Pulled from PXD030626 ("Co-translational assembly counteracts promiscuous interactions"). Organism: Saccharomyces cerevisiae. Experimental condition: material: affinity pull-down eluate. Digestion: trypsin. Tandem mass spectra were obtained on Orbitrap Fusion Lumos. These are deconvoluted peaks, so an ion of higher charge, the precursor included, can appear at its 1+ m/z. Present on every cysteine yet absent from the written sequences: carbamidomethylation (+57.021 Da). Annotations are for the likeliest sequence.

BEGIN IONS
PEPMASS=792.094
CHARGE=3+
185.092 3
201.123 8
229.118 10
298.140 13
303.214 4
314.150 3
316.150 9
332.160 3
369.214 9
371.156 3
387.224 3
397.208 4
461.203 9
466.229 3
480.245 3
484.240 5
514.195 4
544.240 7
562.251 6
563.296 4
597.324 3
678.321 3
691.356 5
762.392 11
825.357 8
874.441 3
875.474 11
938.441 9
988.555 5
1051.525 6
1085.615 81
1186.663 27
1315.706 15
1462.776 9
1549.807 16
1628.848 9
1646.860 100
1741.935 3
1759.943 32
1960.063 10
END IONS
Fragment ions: b2 201.123, b8 762.392, b9 875.474, b10 988.555, b11 1085.615, y9-H2O^2 480.245
Proposed peptide: SLSSASTKILPPAGSSTSISRGNR
Probability: 60%
Competing matches: anything else, 40%
Precursor neutral mass: 2373.260 Da